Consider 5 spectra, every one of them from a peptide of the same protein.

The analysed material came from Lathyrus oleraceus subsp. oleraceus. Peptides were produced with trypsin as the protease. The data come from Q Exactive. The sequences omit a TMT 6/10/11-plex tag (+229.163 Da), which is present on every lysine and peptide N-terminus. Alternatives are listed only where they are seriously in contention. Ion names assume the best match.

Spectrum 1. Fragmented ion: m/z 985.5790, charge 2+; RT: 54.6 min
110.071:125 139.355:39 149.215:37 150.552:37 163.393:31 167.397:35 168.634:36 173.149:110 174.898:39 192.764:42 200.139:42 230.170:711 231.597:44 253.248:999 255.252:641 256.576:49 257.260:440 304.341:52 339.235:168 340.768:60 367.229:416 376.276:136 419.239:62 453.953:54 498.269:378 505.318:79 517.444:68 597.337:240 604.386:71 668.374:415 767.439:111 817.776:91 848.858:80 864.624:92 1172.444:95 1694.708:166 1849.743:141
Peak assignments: 376.276 y1 +K | 505.318 y2 +E | 604.386 y3 +V | 367.229 b1 +H | 498.269 b2 +M | 597.337 b3 +V | 668.374 b4 +A | 767.439 b5 +V | 339.235 a1 | 110.071 immonium H | 230.170 cleaved tag
Sequence: HMVAVSTNLALVEK
Match confidence: firm, 99%

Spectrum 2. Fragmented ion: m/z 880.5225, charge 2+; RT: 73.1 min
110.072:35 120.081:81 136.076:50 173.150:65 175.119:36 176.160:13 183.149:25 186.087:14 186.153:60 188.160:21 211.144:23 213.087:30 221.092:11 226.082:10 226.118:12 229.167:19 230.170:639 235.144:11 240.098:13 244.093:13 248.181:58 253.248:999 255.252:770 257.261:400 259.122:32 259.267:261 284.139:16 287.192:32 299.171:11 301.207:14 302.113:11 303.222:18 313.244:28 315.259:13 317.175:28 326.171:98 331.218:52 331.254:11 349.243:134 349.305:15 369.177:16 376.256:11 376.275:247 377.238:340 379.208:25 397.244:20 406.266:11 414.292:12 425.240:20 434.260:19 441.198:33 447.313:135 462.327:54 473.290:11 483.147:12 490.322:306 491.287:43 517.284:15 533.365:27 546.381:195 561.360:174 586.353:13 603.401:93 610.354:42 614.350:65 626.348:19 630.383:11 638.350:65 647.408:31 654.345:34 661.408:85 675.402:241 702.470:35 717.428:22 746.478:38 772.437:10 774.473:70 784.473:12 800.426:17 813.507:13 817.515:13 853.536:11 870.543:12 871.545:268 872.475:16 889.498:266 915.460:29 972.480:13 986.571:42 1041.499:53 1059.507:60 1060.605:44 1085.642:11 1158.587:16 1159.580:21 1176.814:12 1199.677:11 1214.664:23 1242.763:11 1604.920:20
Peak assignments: 376.275 y1 +K | 447.313 y2 +A | 546.381 y3 +V | 661.408 y4 +D | 871.545 y6 +PI | 986.571 y7 +D | 1085.642 y8 +V | 1199.677 y9 +N | 377.238 b1 +F | 490.322 b2 +L | 561.360 b3 +A | 675.402 b4 +N | 774.473 b5 +V | 889.498 b6 +D | 1214.664 b9 +PID | 853.536 y6-H2O | 872.475 b6-NH3 | 349.243 a1 | 462.327 a2 | 533.365 a3 | 647.408 a4 | 746.478 a5 | 299.171 int. LAN | 326.171 int. DPI | 425.240 int. VDPI | 441.198 int. DPID | 120.081 immonium F | 230.170 cleaved tag
Sequence: FLANVDPIDVAK
Match confidence: firm, 99%
Probably mixed in: TPWWDGSVVYGSNEQVLNK [z=3] - 603.401 y3 | 614.350 b3 | 702.470 y4 | 800.426 b4 | 915.460 b5 | 972.480 b6 | 1059.507 b7

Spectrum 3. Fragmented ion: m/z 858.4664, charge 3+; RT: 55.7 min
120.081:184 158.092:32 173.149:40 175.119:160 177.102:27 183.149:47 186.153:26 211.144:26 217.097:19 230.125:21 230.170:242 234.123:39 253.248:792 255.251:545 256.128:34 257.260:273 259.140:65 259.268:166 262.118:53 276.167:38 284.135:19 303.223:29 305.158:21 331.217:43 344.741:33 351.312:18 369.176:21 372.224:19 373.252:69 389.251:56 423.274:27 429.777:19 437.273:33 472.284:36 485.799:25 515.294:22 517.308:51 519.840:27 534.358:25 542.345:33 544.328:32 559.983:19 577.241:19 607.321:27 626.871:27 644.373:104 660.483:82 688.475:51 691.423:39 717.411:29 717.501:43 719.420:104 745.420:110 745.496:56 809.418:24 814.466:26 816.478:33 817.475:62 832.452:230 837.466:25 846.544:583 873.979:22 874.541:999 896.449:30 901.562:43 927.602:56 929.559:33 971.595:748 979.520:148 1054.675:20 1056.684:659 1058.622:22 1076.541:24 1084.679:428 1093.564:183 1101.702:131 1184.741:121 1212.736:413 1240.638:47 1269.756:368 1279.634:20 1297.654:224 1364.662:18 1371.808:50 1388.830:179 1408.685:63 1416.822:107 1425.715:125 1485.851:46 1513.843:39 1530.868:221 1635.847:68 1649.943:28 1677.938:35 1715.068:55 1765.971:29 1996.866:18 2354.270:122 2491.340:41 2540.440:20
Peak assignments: 175.119 y1 +R | 276.167 y2 +T | 389.251 y3 +I | 607.321 y5 +AM(ox) | 809.418 y7 +TT | 896.449 y8 +S | 331.217 b1 +T | 688.475 b2 +K | 344.741 b2^2 | 745.496 b3 +G | 373.252 b3^2 | 874.541 b4 +E | 971.595 b5 +P | 1084.679 b6 +I | 1212.736 b7 +Q | 1269.756 b8 +G | 1416.822 b9 +F | 1530.868 b10 +N | 1677.938 b11 +F | 158.092 y1-NH3 | 259.140 y2-NH3 | 372.224 y3-NH3 | 472.284 y4-CH4SO | 644.373 y6-CH4SO | 745.420 y7-CH4SO | 832.452 y8-CH4SO | 979.520 y9-CH4SO | 1093.564 y10-CH4SO | 1240.638 y11-CH4SO | 1297.654 y12-CH4SO | 1425.715 y13-CH4SO | 1635.847 y15-CH4SO | 626.871 b8-NH3^2 | 1513.843 b10-NH3 | 873.979 b12-H2O^2 | 303.223 a1 | 660.483 a2 | 717.501 a3 | 846.544 a4 | 1056.684 a6 | 1184.741 a7 | 1388.830 a9 | 1649.943 a11 | 544.328 int. KGE | 120.081 immonium F | 230.170 cleaved tag
Sequence: TKGEPIQGFNFSTTAM(ox)ITR
Match confidence: firm, 99%

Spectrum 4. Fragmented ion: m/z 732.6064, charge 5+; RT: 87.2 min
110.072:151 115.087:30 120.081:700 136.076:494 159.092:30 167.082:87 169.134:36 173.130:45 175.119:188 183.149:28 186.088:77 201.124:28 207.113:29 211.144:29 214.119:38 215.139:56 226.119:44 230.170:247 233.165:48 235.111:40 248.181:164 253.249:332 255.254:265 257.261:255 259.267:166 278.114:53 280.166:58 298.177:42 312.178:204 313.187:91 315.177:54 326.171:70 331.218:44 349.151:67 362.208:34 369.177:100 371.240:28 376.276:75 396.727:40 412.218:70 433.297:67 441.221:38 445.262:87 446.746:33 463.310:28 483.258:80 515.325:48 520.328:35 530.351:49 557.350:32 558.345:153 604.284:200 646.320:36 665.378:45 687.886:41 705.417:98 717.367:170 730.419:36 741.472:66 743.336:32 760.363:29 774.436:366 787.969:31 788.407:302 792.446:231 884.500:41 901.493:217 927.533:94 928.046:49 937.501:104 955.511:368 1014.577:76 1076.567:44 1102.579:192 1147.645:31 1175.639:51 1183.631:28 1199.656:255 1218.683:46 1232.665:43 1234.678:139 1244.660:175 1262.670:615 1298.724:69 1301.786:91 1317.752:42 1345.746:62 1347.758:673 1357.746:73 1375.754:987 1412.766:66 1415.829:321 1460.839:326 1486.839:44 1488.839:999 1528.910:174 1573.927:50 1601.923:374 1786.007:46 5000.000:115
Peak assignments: 175.119 y1 +R | 312.178 y2 +H | 441.221 y3 +E | 604.284 y4 +Y | 717.367 y5 +I | 788.407 y6 +A | 901.493 y7 +L | 1014.577 y8 +L | 1199.656 y10 +GQ | 1298.724 y11 +V | 1412.766 y12 +N | 937.501 y16^2 | 331.218 b1 +T | 446.746 b6^2 | 1076.567 b8 +PS | 1175.639 b9 +V | 1262.670 b10 +S | 1375.754 b11 +L | 1488.839 b12 +L | 1601.923 b13 +L | 1786.007 b15 +PS | 1244.660 b10-H2O | 1357.746 b11-H2O | 884.500 b15-H2O^2 | 1147.645 a9 | 1234.678 a10 | 1347.758 a11 | 1460.839 a12 | 1573.927 a13 | 173.130 int. SL-CO | 183.149 int. LP-CO | 186.088 int. NA | 201.124 int. SL | 211.144 int. LP | 214.119 int. NV | 278.114 int. YN | 280.166 int. LPS-H2O | 298.177 int. LPS | 349.151 int. NAY | 412.218 int. PSLN | 483.258 int. PSLNA | 646.320 int. PSLNAY | 110.072 immonium H | 120.081 immonium F | 136.076 immonium Y | 230.170 cleaved tag
Sequence: TFSGNRPSVSLLLPSLNAYNVGQLLAIYEHR
Match confidence: firm, 99%

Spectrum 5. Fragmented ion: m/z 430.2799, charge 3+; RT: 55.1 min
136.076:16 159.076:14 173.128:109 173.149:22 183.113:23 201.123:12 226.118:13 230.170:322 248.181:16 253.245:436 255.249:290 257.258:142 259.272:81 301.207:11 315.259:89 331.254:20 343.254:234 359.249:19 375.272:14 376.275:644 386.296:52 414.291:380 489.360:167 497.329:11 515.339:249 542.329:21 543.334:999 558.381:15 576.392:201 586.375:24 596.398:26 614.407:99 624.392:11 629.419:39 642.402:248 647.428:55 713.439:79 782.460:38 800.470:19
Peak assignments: 376.275 y1 +K | 489.360 y2 +L | 576.392 y3 +S | 647.428 y4 +A | 343.254 b1 +L | 414.291 b2 +A | 543.334 b3 +E | 642.402 b4 +V | 713.439 b5 +A | 800.470 b6 +S | 359.249 y1-NH3 | 558.381 y3-H2O | 629.419 y4-H2O | 624.392 b4-H2O | 782.460 b6-H2O | 315.259 a1 | 386.296 a2 | 515.339 a3 | 614.407 a4 | 159.076 int. AS | 173.128 int. SL-CO | 183.113 int. SL-H2O | 201.123 int. SL | 230.170 cleaved tag
Sequence: LAEVASLK
Match confidence: firm, 99%

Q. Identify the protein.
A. Glucose-6-phosphate isomerase (KIW84_011990, A0A9D5BGD5, Pisum sativum).

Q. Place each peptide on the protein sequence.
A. LAEVASLK (68-75), FLANVDPIDVAK (185-196), HMVAVSTNLALVEK (243-256), TFSGNRPSVSLLLPSLNAYNVGQLLAIYEHR (474-504), TKGEPIQGFNFSTTAMITR (541-559).

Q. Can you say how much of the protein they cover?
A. That is 84 of 578 residues, so 15%.